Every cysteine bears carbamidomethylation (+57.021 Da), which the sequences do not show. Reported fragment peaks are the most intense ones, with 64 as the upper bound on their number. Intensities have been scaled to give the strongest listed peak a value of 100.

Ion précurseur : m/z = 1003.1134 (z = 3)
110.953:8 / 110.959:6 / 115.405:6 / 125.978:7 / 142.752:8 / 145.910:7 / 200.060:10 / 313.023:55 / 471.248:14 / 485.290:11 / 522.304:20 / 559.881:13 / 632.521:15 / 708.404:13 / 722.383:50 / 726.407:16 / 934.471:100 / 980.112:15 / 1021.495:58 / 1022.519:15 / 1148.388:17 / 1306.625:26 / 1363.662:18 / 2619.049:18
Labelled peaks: 471.25 b3; 522.30 y4; 722.38 y6; 934.47 y8; 1021.50 y9; 1306.63 y12; 1363.66 y13
Putative peptide: WRQPNEGSSSQEEEGPSTSPDAESLFR 0.90
Monoisotopic mass: 3006.3228 Da
Mass error: -1.5 ppm
Species: Homo sapiens
Residues whose order the peaks leave open: W1-Q3, P4-E14, P16-T18, P20-D21, A22-E23, S24-R27

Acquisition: The sample was sourced from Homo sapiens. The fragments were produced by HCD.